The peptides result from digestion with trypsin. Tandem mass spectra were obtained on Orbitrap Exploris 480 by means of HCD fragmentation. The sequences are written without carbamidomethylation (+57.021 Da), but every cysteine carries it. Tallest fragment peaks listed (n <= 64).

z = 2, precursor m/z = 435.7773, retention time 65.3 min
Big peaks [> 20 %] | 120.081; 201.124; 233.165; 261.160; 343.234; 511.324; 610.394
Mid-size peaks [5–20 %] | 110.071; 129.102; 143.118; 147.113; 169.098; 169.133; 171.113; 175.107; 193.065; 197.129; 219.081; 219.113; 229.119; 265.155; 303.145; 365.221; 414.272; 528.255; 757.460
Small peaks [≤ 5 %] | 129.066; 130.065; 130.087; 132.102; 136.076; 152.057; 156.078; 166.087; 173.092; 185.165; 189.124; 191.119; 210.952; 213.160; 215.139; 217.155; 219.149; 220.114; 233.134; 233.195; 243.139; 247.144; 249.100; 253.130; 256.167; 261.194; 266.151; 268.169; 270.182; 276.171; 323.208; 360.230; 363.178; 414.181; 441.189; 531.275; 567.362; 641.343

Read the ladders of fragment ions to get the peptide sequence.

The neutral mass of the precursor (m/z 435.7773, 2+) is 869.540 Da.

The y ions, taken from the C-terminus, build up from water plus a proton (19.018):
y1 147.113: +128.095 = K
y3 343.234: +196.121 = possibly P + V
y4 414.272: +71.038 = A
y5 511.324: +97.052 = P
y6 610.394: +99.070 = V
y7 757.460: +147.066 = F
Step from the final y ion to the whole peptide (MH+): 113.09 = L/I

Reading from the N-terminal end, the b series starts at a proton (1.007):
b2 261.160: +260.153 = possibly F + L/I
b3 360.230: +99.070 = V

These steps get as far as LFVPA[gap 196.121]K, leaving the gaps open. Mass does not tell L from I, so L stands for either.

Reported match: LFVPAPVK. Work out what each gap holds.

196.121: PV, 196.121 by calculation
Peptide mass: 869.537 Da (calculated).

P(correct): 0.99
Assignments:
- imm. F, 120.081
- y1-H2O, 129.102
- y1-NH3, 130.087
- y1, 147.113
- internal-PA, 169.098
- internal-VP-CO, 169.133
- internal-VP, 197.129
- internal-FV-CO, 219.149
- a2, 233.165
- internal-FV, 247.144
- y5^2, 256.167
- b2, 261.160
- internal-PAP, 266.151
- y3, 343.234
- b3, 360.230
- internal-VPAP, 365.221
- y4, 414.272
- y5, 511.324
- y6, 610.394
- y7, 757.460